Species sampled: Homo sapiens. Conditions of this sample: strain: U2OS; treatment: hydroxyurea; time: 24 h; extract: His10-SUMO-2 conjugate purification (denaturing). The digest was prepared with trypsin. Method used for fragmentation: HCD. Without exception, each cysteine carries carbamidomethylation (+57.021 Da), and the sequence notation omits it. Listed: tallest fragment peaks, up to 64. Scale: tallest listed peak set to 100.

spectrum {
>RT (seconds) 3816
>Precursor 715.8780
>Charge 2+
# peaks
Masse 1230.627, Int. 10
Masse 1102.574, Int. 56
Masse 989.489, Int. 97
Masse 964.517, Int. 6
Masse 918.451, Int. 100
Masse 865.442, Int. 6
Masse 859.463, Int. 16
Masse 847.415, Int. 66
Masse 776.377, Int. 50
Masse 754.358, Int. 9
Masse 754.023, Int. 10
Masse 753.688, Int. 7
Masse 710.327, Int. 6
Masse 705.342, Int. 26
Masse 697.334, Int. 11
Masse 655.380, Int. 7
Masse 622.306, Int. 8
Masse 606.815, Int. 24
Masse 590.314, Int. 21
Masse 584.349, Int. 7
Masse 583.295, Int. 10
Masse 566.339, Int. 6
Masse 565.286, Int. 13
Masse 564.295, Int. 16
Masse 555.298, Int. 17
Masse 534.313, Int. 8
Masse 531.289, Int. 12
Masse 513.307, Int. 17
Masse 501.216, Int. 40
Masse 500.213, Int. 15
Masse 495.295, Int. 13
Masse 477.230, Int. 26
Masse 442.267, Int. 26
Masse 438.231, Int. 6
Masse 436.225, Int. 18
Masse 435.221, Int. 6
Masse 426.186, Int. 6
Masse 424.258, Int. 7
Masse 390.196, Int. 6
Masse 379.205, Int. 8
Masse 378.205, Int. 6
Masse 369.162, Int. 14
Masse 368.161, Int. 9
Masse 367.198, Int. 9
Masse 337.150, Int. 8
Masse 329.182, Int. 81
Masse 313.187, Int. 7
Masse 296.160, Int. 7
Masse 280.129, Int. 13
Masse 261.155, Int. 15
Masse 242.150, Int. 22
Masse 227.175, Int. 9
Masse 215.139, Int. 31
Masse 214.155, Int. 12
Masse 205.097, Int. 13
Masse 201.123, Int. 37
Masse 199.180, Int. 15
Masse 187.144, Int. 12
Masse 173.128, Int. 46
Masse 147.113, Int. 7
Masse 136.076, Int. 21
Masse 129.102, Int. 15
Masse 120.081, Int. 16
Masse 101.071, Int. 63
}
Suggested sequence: SLQLAAAADLSENK, 99%
Modified residues: none
Formula: C60H103N17O23
Monoisotopic mass: 1429.7413 Da
Matched intensity: 66%
Bonds covered: 12 of 13
Protein's organism: Homo sapiens
Neutral mass: 1429.741 Da
Assignments:
| m/z | ion |
|---|---|
| 918.451 | y9 |
| 989.489 | y10 |
| 329.182 | b3 |
| 847.415 | y8 |
| 101.071 | immonium Q |
| 1102.574 | y11 |
| 776.377 | y7 |
| 173.128 | a2 |
| 201.123 | b2 |
| 442.267 | b4 |
| 705.342 | y6 |
| 477.230 | y4 |
| 606.815 | y12-H2O(2+) |
| 242.150 | int. LQ |
| 590.314 | y5 |
| 513.307 | b5 |
| 261.155 | y2 |
| 129.102 | y1-H2O |
| 495.295 | b5-H2O |
| 214.155 | int. LQ-CO |
| 1230.627 | y12 |
| 147.113 | y1 |
| 313.187 | int. QLA |
| 655.380 | b7 |
| 424.258 | b4-H2O |
| 390.196 | y3 |